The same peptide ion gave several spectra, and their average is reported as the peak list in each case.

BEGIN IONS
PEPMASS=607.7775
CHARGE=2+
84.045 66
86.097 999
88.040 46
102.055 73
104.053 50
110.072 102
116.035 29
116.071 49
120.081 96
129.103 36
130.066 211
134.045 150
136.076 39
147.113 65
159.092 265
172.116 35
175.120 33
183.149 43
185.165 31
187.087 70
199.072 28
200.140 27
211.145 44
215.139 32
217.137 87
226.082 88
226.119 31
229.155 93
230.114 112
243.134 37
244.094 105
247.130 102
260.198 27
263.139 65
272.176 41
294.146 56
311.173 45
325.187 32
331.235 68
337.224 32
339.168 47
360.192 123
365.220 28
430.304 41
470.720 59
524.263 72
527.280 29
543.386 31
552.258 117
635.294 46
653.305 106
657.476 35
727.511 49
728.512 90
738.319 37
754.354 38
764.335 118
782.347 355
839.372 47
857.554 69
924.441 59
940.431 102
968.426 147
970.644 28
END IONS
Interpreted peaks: 84.05 (a1) | 86.10 (imm(L/I)) | 88.04 (imm(D)) | 102.06 (imm(E)) | 110.07 (imm(H)) | 116.04 (y1-H2O) | 120.08 (imm(F)) | 134.05 (y1) | 159.09 (imm(W)) | 247.13 (y2) | 524.26 (a5) | 552.26 (b5) | 635.29 (b6-H2O) | 653.31 (b6) | 754.35 (a7) | 764.34 (b7-H2O) | 782.35 (b7) | 940.43 (a8) | 968.43 (b8)
Potential peptides: {"E[Glu->pyro-Glu]GVFHTEWLD": "99%"}
Modifications: cyclisation to pyroglutamate on E1 | Calculated mass: 1213.5404 Da | Share of listed intensity explained: 55% | Cleavages seen: 5 of 9 | Species: Escherichia coli | Residues the ladder does not order: E1-H5

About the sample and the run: Source organism: Escherichia coli. Fragment ions were generated by HCD.